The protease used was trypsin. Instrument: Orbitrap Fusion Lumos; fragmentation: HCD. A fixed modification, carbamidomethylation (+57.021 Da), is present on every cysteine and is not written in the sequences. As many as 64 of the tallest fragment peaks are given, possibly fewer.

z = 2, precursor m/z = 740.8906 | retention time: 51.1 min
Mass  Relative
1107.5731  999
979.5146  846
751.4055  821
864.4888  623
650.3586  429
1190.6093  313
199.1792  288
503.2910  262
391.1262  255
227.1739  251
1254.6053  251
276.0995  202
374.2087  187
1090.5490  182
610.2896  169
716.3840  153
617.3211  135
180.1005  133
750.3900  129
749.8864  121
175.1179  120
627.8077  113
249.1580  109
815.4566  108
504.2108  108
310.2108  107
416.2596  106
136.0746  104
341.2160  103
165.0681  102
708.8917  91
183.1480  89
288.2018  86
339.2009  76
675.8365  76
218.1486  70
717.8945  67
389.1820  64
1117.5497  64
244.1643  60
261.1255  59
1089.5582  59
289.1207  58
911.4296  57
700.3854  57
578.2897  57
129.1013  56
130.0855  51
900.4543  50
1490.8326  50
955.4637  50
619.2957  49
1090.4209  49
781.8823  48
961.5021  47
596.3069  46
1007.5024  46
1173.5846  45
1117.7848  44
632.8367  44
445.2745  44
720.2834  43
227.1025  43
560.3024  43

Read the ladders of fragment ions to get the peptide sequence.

The precursor sits at m/z 740.8906 with charge 2+, so the neutral mass is 1479.767 Da.

y ions, from the C-terminus, starting at water plus a proton (19.018):
y1 175.1179: +156.1001 = R
y2 288.2018: +113.0839 = L/I
y3 416.2596: +128.0578 = Q
y4 503.2910: +87.0314 = S
y5 650.3586: +147.0676 = F
y6 751.4055: +101.0469 = T
y7 864.4888: +113.0833 = L/I
y8 979.5146: +115.0258 = D
y9 1107.5731: +128.0585 = Q
y10 1254.6053: +147.0322 = M(+15.99)
Intact peptide (MH+) less the final y ion: 226.17 = a gap consistent with L/I + L/I

b ions: N-terminus first, starting mass one proton (1.007):
b2 227.1739: +226.1666 = a gap consistent with L/I + L/I
b3 374.2087: +147.0348 = M(+15.99)

Result: {226.1666}M[+15.9949]QDLTFSQLR, incomplete where a mass is shown. Any L could be I.

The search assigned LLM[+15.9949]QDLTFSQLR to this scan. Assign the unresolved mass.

226.1666 = LL (calculated 226.168)
Calculated mass 1479.776 Da; observed 1479.767 Da.

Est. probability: 99%
Annotation: y1+ 175.12 | y2+ 288.20 | y3+ 416.26 | y4+ 503.29 | y5+ 650.36 | y6+ 751.41 | y7+ 864.49 | y8+ 979.51 | y9+ 1107.57 | y10+ 1254.61 | y10++ 627.81 | b2+ 227.17 | b3+ 374.21 | y8-H2O+ 961.50 | y9-H2O+ 1089.56 | y9-NH3+ 1090.55 | y10-CH4SO+ 1190.61 | y10-NH3++ 619.30 | y11-NH3++ 675.84 | b3-CH4SO+ 310.21 | a2+ 199.18 | precursor-CH4SO++ 708.89 | int(LM[+15.9949]) 261.13 | int(M[+15.9949]Q) 276.10 | int(LM[+15.9949]Q) 389.18 | int(M[+15.9949]QD) 391.13 | int(LM[+15.9949]QD) 504.21